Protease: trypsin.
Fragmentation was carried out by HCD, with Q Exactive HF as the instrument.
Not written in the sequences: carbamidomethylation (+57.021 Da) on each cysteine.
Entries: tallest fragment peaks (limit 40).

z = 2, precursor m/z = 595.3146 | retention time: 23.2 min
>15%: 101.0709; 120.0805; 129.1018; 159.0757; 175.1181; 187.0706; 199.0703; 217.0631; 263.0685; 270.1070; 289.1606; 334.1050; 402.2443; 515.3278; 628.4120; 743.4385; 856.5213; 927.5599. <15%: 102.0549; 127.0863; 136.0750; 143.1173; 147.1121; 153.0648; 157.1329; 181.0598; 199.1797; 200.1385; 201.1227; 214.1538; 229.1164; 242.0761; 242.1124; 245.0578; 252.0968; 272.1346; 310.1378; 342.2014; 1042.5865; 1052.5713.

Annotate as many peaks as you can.
159.0757 int DA-CO | 175.1181 y1 | 187.0706 int DA | 199.0703 b2-CH4SO | 201.1227 int LD-CO | 229.1164 int LD | 245.0578 b2-H2O | 263.0685 b2 | 270.1070 b3-CH4SO | 272.1346 y2-NH3 | 289.1606 y2 | 334.1050 b3 | 342.2014 int LDL | 402.2443 y3 | 515.3278 y4 | 628.4120 y5 | 743.4385 y6 | 856.5213 y7 | 927.5599 y8 | 1042.5865 y9

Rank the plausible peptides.
M[+15.9949]DALDLLLNR (0.99)

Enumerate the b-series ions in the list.
b2 and b3.